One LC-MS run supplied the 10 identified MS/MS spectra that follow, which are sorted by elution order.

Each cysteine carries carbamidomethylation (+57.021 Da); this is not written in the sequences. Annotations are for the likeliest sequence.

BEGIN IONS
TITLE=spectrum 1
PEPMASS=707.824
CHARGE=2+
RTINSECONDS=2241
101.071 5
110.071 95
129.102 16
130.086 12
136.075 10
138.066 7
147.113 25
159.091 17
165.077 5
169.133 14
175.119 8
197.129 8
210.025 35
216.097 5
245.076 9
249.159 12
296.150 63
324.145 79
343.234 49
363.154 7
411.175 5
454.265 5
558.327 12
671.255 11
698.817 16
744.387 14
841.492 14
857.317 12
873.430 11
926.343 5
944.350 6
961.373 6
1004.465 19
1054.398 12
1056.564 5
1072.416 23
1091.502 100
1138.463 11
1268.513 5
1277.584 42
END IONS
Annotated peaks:
ion	m/z
y1	147.113
y3	343.234
y5	558.327
y7	744.387
y8	873.430
y9	1004.465
y10	1091.502
y11	1277.584
b2	324.145
b3	411.175
b5	671.255
b7	857.317
b8	944.350
b9	1072.416
y1-H2O	129.102
y1-NH3	130.086
y4-NH3	454.265
b8-H2O	926.343
b9-H2O	1054.398
a2	296.150
parent-H2O++	698.817
internal PV-CO	169.133
internal PV	197.129
internal SQ	216.097
imm Q	101.071
imm H	110.071
imm W	159.091
Sequence: HWSMEGESQPVK
P(correct): 0.99
From protein: Clathrin heavy chain 1 (CLTC, Q00610); Measured neutral mass: 1413.633 Da; Order not fixed by the main ion series: G6-E7, P10-V11

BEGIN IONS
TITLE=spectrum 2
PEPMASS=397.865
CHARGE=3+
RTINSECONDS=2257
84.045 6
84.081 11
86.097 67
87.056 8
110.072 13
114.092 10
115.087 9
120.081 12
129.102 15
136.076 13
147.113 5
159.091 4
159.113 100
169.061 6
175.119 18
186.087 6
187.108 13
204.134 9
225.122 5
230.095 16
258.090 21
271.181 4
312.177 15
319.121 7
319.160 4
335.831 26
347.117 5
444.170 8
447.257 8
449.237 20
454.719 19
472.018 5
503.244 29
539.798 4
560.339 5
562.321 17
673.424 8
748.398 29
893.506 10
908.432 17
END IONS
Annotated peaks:
ion	m/z
y1	175.119
y2	312.177
y3	449.237
y3++	225.122
y4	562.321
y5	748.398
y6	908.432
y6++	454.719
y7++	503.244
y7+++	335.831
b2	187.108
a2	159.113
internal PC-CO	230.095
internal PC	258.090
internal CW-CO	319.121
internal CW	347.117
internal PCW	444.170
imm L/I	86.097
imm H	110.072
imm W	159.091
Sequence: SVPCWLHHR
P(correct): 0.99
From protein: Napsin-A (NAPSA, O96009); Measured neutral mass: 1190.573 Da; Order not fixed by the main ion series: S1-V2

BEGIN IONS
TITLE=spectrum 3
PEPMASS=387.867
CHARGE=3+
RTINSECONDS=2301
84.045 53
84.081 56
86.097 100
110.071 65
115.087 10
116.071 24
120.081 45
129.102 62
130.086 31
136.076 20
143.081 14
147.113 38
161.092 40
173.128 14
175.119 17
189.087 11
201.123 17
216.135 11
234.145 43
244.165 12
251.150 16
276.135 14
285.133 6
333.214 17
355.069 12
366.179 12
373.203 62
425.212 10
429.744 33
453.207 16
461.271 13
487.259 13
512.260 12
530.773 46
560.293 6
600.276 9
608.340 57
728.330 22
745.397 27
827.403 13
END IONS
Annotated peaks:
ion	m/z
y1	147.113
y2	234.145
y3	333.214
y4	461.271
y5	608.340
y6	745.397
y6++	373.203
y7++	429.744
y8++	487.259
y9++	530.773
b2	189.087
y1-H2O	129.102
y1-NH3	130.086
y2-H2O	216.135
a2	161.092
internal LH	251.150
internal FQ	276.135
internal HF	285.133
internal DLH	366.179
internal SDLH	453.207
internal HFQV	512.260
imm Q-NH3	84.045
imm K-NH3	84.081
imm L/I	86.097
imm H	110.071
imm F	120.081
Sequence: TSDLHFQVSK
P(correct): 0.99
From protein: Heterogeneous nuclear ribonucleoprotein U-like protein 2 (HNRNPUL2, Q1KMD3); Measured neutral mass: 1160.579 Da; Order not fixed by the main ion series: none

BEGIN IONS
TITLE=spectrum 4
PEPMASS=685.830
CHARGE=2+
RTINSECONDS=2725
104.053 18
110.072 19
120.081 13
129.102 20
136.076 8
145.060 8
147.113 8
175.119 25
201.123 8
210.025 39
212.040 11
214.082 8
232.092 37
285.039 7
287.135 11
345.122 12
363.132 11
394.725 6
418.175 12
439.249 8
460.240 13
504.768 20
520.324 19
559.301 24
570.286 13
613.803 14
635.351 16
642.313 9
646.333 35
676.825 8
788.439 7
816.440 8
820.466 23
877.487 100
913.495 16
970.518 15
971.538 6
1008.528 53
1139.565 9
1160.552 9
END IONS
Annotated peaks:
ion	m/z
y1	175.119
y4	520.324
y5	635.351
y7	820.466
y8	877.487
y8++	439.249
y9	1008.528
y9++	504.768
y10	1139.565
y10++	570.286
y11++	613.803
y12++	642.313
b2	145.060
b3	232.092
b4	363.132
b3-H2O	214.082
b4-H2O	345.122
parent-H2O++	676.825
imm M	104.053
imm F	120.081
Sequence: SGSMMGGKDFVVR
P(correct): 0.99
From protein: Sushi domain-containing protein 2 (SUSD2, Q9UGT4); Measured neutral mass: 1369.645 Da; Order not fixed by the main ion series: G7-K8, F10-V12

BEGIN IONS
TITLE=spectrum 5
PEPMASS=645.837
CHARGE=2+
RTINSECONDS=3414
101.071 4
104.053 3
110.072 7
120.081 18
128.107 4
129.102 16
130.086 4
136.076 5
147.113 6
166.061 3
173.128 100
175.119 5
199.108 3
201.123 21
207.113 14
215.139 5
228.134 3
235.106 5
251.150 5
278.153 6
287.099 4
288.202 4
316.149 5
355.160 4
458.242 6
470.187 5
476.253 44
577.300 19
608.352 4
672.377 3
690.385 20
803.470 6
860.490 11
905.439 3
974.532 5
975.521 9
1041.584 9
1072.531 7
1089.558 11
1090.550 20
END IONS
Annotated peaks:
ion	m/z
y1	147.113
y2	278.153
y4	476.253
y5	577.300
y6	690.385
y7	803.470
y8	860.490
y9	975.521
y10	1090.550
b2	201.123
b3	316.149
y1-H2O	129.102
y1-NH3	130.086
y4-H2O	458.242
y6-H2O	672.377
y10-H2O	1072.531
b5-H2O	470.187
a2	173.128
internal TP	199.108
internal LT	215.139
imm M	104.053
Sequence: SIDN[Deamidated]GLLTPTMK
P(correct): 0.85
From protein: Long-chain-fatty-acid--CoA ligase 1 (ACSL1, P33121); Measured neutral mass: 1289.659 Da; Order not fixed by the main ion series: S1-I2, P9-T10

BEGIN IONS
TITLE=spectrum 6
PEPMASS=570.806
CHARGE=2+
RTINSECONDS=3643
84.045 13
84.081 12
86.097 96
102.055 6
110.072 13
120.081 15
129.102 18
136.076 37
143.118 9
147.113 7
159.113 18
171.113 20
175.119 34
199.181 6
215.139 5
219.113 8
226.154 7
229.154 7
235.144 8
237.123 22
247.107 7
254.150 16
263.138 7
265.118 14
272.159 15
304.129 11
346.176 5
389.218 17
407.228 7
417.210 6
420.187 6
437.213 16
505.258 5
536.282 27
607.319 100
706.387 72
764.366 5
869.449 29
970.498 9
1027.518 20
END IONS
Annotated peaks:
ion	m/z
y1	175.119
y3	437.213
y4	536.282
y5	607.319
y6	706.387
y7	869.449
y8	970.498
y9	1027.518
b2	171.113
b3	272.159
y3-NH3	420.187
y9-H2O++	505.258
b3-H2O	254.150
b4-H2O	417.210
a2	143.118
internal YV-CO	235.144
internal TY-CO	237.123
internal TY-H2O	247.107
internal YV	263.138
internal TY	265.118
imm L/I	86.097
imm F	120.081
imm Y	136.076
Sequence: LGTYVAVFDR
P(correct): 0.99
From protein: Napsin-A (NAPSA, O96009); Measured neutral mass: 1139.597 Da; Order not fixed by the main ion series: F8-D9

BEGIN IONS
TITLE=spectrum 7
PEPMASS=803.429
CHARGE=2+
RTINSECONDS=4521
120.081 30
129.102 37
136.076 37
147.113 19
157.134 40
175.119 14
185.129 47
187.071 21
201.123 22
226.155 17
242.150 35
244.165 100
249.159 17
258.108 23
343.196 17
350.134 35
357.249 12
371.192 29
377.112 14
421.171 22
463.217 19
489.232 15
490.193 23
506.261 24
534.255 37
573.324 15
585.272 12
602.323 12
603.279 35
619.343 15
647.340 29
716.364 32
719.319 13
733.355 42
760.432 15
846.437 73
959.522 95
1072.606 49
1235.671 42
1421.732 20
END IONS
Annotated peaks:
ion	m/z
y1	147.113
y2	244.165
y3	357.249
y5	573.324
y6	733.355
y7	846.437
y8	959.522
y9	1072.606
y10	1235.671
y12	1421.732
b2	185.129
b3	242.150
b4	371.192
b5	534.255
b6	647.340
y1-H2O	129.102
y2-H2O	226.155
a2	157.134
a4	343.196
a5	506.261
a6	619.343
internal GE	187.071
internal AGE	258.108
internal GEY	350.134
internal CSE	377.112
internal AGEY	421.171
internal GEYI	463.217
internal LCSE	490.193
imm Y	136.076
Sequence: LAGEYIILCSEIPK
P(correct): 0.99
From protein: Napsin-A (NAPSA, O96009); Measured neutral mass: 1604.843 Da; Order not fixed by the main ion series: L1-A2, S10-E11

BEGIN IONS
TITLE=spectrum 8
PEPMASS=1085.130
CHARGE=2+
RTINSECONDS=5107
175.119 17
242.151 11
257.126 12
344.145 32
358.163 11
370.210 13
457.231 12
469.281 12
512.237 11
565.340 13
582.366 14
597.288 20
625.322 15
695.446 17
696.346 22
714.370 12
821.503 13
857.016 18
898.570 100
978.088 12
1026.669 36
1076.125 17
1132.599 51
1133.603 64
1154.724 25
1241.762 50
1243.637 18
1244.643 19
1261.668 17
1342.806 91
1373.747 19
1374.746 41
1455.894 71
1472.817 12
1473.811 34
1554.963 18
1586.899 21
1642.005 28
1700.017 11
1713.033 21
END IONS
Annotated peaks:
ion	m/z
y1	175.119
y8	898.570
y9	1026.669
y10	1154.724
y11	1241.762
y12	1342.806
y13	1455.894
y14	1554.963
y15	1642.005
y15++	821.503
y16	1713.033
y16++	857.016
y18++	978.088
b3	344.145
b4	457.231
b7	714.370
b6-H2O	597.288
b7-H2O	696.346
parent-H2O++	1076.125
internal DEI	358.163
Sequence: VDEIASVLTSQKPSVLLTLR
P(correct): 0.99
From protein: Xaa-Pro dipeptidase (PEPD, P12955); Measured neutral mass: 2168.245 Da; Order not fixed by the main ion series: V1-D2, P13-L19

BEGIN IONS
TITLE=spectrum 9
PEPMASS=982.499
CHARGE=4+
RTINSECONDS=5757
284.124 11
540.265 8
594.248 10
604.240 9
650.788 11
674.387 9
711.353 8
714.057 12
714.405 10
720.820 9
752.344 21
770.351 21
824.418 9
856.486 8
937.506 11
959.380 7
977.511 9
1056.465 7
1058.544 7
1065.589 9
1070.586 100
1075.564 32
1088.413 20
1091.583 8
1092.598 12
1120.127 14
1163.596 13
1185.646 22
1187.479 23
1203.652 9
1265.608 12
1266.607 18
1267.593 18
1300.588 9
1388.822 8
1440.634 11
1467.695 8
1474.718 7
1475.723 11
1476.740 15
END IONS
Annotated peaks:
ion	m/z
y4	540.265
y6	752.344
y9	1075.564
y10	1203.652
y19++	1070.586
y19+++	714.057
y20++	1120.127
y21++	1185.646
b6	604.240
b9	959.380
b10	1088.413
b11	1187.479
b12	1300.588
y9-NH3	1058.544
b14-H2O	1440.634
Sequence: MTAQGDPEEEVIGTVMVPGSQNNLLLKPLLPDTEYK
P(correct): 0.90
From protein: Collagen alpha-1(XIV) chain (COL14A1, Q05707); Measured neutral mass: 3925.967 Da; Order not fixed by the main ion series: M1-D6, P7-E9, G13-V15, P18-L26, P28-L30, P31-D32, T33-K36

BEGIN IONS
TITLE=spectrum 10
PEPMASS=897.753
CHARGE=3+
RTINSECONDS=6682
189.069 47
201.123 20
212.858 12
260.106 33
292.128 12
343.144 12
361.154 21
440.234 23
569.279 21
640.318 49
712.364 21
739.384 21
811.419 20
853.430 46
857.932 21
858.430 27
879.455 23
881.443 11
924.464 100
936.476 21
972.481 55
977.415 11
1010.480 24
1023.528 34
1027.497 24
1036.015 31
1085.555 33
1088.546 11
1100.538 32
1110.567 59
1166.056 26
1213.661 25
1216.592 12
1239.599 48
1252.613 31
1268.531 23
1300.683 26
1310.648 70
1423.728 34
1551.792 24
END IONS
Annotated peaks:
ion	m/z
y3	440.234
y4	569.279
y5	640.318
y6	739.384
y7	853.430
y8	924.464
y9	1023.528
y10	1110.567
y11	1239.599
y12	1310.648
y13	1423.728
y13++	712.364
y14	1551.792
y15++	857.932
y18++	1036.015
y19++	1100.538
y20++	1166.056
y21++	1216.592
b2	189.069
b3	260.106
b4	361.154
b9	977.415
b11	1268.531
y18-NH3++	1027.497
b4-H2O	343.144
internal YQ	292.128
y15++ isotope	858.430
Sequence: MGATMEQDLYQLAESVANVAEHQR
P(correct): 0.99
From protein: Epidermal growth factor receptor kinase substrate 8 (EPS8, Q12929); Measured neutral mass: 2690.237 Da; Order not fixed by the main ion series: M1-G2, Q7-L9, H22-R24

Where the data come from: Taxon: Homo sapiens. Conditions of this sample: material: lung tissue; clinical group: lung adenocarcinoma tumor; method: nanoLC-MS/MS, Q Exactive Plus, data-dependent, label-free. The experiment used HCD for fragmentation.